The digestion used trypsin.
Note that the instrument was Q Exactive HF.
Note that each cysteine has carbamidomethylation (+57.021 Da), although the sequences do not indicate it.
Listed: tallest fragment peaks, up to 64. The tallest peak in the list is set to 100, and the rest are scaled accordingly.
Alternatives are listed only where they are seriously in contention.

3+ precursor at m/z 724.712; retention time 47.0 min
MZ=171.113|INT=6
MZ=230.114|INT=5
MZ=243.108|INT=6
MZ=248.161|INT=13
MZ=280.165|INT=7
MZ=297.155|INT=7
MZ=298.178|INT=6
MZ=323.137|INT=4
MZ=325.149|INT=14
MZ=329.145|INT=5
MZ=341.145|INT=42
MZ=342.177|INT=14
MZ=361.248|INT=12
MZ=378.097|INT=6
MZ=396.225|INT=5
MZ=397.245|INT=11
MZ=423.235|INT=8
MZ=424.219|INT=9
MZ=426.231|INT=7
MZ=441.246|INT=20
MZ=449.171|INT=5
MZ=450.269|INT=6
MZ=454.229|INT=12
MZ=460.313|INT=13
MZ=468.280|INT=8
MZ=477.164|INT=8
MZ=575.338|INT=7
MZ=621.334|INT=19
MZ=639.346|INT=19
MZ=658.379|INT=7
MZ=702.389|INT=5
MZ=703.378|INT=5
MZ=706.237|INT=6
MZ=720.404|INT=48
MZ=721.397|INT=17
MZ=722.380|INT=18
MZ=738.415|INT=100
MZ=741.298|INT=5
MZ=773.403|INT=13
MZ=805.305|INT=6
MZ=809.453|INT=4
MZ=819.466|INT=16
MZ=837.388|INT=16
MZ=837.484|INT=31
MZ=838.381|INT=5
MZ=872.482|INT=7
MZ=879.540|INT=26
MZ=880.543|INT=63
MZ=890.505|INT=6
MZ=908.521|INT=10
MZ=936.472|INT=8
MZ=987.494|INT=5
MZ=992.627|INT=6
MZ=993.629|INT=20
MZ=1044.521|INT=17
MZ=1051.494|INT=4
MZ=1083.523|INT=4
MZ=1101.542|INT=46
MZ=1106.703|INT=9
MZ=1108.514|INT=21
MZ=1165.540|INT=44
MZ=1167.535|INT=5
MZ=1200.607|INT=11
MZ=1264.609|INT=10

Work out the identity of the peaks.
738.415 = b7; 720.404 = b7-H2O; 1101.542 = y11-CH4SO; 1165.540 = y11; 837.484 = b8; 1108.514 = y10; 441.246 = b4; 639.346 = b6; 621.334 = b6-H2O; 722.380 = y6; 1044.521 = y10-CH4SO; 819.466 = b8-H2O; 325.149 = b3-NH3; 342.177 = b3; 460.313 = y4; 773.403 = y7-CH4SO; 248.161 = y2; 361.248 = y3; 1200.607 = y12-CH4SO; 397.245 = internal VVPT; 1264.609 = y12; 908.521 = b9; 424.219 = b4-NH3; 468.280 = internal PTVVA; 423.235 = b4-H2O; 936.472 = y8; 477.164 = internal DVDM[Oxidation]; 280.165 = internal VPT-H2O; 658.379 = y6-CH4SO; 575.338 = y5; 378.097 = internal DM[Oxidation]D; 298.178 = internal VPT; 890.505 = b9-H2O; 171.113 = internal VA; 243.108 = b2; 703.378 = precursor-CH4SO(3+); 329.145 = internal VGGD; 987.494 = y9-CH4SO; 1051.494 = y9

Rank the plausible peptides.
  QNVVPTVVAVGGDVDM[Oxidation]DVLTK | 99%

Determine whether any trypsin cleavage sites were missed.
It has none.